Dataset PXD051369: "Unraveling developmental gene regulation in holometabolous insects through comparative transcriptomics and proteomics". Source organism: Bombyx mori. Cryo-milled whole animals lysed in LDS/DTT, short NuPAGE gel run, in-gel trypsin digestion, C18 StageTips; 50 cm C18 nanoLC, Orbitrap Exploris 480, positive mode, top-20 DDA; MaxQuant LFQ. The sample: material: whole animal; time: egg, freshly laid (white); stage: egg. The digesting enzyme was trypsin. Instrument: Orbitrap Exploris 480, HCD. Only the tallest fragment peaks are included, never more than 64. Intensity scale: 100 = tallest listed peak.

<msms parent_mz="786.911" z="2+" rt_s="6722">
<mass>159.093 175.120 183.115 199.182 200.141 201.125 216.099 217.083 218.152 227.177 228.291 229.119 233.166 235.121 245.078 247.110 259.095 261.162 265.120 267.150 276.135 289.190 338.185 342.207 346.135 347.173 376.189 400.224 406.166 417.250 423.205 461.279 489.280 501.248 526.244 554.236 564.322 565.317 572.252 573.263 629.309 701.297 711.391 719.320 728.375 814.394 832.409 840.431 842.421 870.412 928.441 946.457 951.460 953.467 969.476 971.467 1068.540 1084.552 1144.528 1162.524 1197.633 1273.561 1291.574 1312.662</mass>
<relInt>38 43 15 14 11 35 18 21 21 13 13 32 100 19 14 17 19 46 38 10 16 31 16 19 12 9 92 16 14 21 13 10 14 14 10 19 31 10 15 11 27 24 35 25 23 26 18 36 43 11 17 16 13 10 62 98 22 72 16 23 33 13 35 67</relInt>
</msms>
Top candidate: FLDLLENVQYYR [99%]
Modified residues: none
Chemical formula: C74H109N17O21
Bonds covered: 10 of 11
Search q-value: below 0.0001
From protein: Uncharacterized protein (A0A8R2M2D5)
Position in protein: 208-219
Taxon: Bombyx mori
Measured neutral mass: 1571.807 Da
Order not shown by the fragments: F1-L2
Peak assignments: {"y1": 175.120, "y2": 338.185, "y3": 501.248, "y4": 629.309, "y5": 728.375, "y6": 842.421, "y7": 971.467, "y8": 1084.552, "y9": 1197.633, "y10": 1312.662, "b2": 261.162, "b3": 376.189, "a2": 233.166, "int LL-CO": 199.182, "int LD-CO": 201.125, "int LL": 227.177, "int LD": 229.119, "int LDL": 342.207}
Looks chimeric with: EYAAHFLNTDEVEEFFQAAK, 3+, precursor 787.04. Ions: y2 218.152, y3 289.190, y4 417.250, b5 572.252, y6 711.391, b6 719.320, b7 832.409, y7 840.431, y8 969.476, y9 1068.540, b10 1162.524, b11 1291.574